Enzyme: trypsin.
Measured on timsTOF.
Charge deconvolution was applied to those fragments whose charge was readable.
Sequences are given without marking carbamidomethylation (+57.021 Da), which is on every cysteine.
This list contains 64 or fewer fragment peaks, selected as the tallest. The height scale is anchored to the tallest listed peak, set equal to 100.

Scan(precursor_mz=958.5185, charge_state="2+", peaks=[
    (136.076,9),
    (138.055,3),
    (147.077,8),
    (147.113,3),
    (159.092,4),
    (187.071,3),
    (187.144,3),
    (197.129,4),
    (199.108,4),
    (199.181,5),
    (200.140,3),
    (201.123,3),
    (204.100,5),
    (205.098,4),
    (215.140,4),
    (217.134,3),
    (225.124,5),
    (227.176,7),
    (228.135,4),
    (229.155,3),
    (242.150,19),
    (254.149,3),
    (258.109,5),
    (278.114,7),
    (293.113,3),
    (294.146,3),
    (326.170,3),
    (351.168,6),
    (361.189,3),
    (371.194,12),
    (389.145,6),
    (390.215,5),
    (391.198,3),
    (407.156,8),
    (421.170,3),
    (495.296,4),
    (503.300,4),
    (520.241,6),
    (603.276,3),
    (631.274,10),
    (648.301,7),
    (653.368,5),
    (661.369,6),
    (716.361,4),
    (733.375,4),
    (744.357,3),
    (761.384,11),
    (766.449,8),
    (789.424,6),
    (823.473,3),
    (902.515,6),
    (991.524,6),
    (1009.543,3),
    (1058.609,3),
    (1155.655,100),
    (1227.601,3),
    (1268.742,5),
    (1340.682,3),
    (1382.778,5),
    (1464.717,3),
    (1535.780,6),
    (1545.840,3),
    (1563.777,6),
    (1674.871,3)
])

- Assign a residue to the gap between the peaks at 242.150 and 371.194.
  Delta = 129.044; match: glutamate (E) (residue mass 129.043).

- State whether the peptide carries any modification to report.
  Nope.

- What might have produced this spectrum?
  LQEYNIPGVIQSAIGWK
Match confidence: 99%
Other candidates: none found

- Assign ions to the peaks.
  136.076 [imm. Y]; 147.113 [y1+]; 159.092 [imm. W]; 200.140 [int(NI-CO)]; 225.124 [b2-NH3+]; 228.135 [int(NI)]; 242.150 [b2+]; 254.149 [int(PGV)]; 258.109 [int(QE)]; 278.114 [int(YN)]; 293.113 [int(EY)]; 371.194 [b3+]; 389.145 [int(EYN-H2O)]; 390.215 [y3+]; 391.198 [int(YNI)]; 407.156 [int(EYN)]; 421.170 [int(QEY)]; 495.296 [int(PGVIQ)]; 503.300 [y4+]; 520.241 [int(EYNI)]; 631.274 [b5-NH3+]; 648.301 [b5+]; 661.369 [y6+]; 744.357 [b6-NH3+]; 761.384 [b6+]; 789.424 [y7+]; 902.515 [y8+]; 1058.609 [y10+]; 1155.655 [y11+]; 1268.742 [y12+]; 1382.778 [y13+]; 1545.840 [y14+]; 1674.871 [y15+]

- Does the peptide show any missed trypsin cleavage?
  There are none.

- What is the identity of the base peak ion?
  m/z 1155.655, ion y11+, the last 11 residues (PGVIQSAIGWK), charge 1+.